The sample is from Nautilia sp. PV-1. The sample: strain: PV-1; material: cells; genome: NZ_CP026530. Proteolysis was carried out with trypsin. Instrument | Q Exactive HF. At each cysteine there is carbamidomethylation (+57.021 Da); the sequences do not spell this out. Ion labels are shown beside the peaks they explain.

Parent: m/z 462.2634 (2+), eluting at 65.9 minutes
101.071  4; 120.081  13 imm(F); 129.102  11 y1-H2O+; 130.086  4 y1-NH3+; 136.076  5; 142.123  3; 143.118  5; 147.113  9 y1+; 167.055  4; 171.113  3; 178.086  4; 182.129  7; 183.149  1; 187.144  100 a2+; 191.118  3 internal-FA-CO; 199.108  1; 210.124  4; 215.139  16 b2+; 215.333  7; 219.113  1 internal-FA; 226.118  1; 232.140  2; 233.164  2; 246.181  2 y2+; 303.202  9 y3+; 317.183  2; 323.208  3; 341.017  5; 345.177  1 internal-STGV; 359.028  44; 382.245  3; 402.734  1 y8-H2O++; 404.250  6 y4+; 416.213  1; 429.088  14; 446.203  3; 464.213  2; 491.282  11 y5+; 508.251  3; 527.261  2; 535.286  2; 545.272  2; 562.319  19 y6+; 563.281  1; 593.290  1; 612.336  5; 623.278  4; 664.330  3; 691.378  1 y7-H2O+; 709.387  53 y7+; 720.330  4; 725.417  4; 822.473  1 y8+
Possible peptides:
  TLFASTGVK, probability 99%
Mods: none; Calculated mass: 922.5124 Da; Share of listed intensity explained: 62%; Bond coverage: 8 of 8; From protein: Transaldolase (tal, B9LA49); Protein positions: 221-229; Neutral mass: 922.512 Da